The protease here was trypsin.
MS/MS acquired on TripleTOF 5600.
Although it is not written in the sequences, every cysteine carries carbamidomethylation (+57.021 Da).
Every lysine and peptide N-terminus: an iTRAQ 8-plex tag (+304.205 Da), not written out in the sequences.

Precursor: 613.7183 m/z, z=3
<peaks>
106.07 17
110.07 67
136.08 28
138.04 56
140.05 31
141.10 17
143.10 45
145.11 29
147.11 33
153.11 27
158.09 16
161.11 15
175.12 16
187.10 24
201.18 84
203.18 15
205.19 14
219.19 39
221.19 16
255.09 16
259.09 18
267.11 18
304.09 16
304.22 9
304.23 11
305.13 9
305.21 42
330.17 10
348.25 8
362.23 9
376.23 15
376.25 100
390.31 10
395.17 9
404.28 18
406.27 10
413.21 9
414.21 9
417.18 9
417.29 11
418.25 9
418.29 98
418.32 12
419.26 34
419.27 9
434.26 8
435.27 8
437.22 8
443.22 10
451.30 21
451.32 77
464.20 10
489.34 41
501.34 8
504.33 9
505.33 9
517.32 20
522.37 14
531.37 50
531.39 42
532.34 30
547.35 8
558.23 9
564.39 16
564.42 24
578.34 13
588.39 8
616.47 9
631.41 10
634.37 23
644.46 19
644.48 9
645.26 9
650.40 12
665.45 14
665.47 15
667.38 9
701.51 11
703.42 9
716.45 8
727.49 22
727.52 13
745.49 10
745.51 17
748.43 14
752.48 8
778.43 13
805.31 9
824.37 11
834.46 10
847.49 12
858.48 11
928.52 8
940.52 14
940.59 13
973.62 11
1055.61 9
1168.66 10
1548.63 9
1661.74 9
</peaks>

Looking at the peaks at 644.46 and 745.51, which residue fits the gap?
Observed difference: 101.05. Matching residue: threonine (T). Residue mass: 101.05.

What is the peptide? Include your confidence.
{"LLLTIDNSTLK": 0.99}

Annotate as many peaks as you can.
y1 at 451.32, y3 at 665.45, y4 at 752.48, b1 at 418.29, b2 at 531.39, b3 at 644.46, b4 at 745.51, b6 at 973.62, a1 at 390.31, a3 at 616.47, cleaved tag at 305.21

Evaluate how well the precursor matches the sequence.
The theoretical value, m/z 613.7186, yields a relative error of -0.4 ppm.

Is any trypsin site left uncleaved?
No missed cleavages.

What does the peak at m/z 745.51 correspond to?
At m/z 745.51 the ion is b4, which denotes the first 4 residues (LLLT), charge 1+.